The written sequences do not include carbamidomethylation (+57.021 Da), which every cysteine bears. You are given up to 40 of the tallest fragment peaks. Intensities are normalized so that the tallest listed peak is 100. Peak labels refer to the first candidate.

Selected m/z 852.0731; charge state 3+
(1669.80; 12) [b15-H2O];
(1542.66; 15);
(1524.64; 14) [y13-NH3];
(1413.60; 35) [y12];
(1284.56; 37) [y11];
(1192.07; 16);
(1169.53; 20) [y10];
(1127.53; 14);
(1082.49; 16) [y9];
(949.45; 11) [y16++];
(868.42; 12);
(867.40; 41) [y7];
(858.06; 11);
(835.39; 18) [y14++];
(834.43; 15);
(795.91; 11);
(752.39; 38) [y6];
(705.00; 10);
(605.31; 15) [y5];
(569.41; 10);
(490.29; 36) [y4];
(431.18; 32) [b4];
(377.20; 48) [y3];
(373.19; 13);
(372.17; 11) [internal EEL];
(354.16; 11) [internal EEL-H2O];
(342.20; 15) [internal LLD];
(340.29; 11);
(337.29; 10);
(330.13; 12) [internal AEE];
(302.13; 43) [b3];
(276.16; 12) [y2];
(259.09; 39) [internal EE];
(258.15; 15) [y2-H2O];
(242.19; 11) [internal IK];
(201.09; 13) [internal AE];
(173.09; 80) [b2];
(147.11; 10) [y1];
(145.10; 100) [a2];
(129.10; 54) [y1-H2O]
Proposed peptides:
  TAEELLDIKQEDSSQDFDITEK (confidence 99%)
Molecular formula: C108H172N26O45
Monoisotopic mass: 2553.1970 Da
Mass error: +0.2 ppm
Matched intensity: 84%
Bonds covered: 16 of 21
Source protein: Uncharacterized protein LOC113495168 (LOC113495168, A0A7E5VMR9)
Precursor neutral mass: 2553.197 Da

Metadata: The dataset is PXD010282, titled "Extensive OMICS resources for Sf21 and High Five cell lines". The study covers Spodoptera frugiperda and Trichoplusia ni. Recorded for this sample: strain: High Five; material: cells; extract: tryptic peptides, high pH reversed-phase prefractionated; method: MaxQuant Andromeda peak list, HCD FTMS. Digestion: trypsin. Note that fragments of known charge are reported as if singly charged.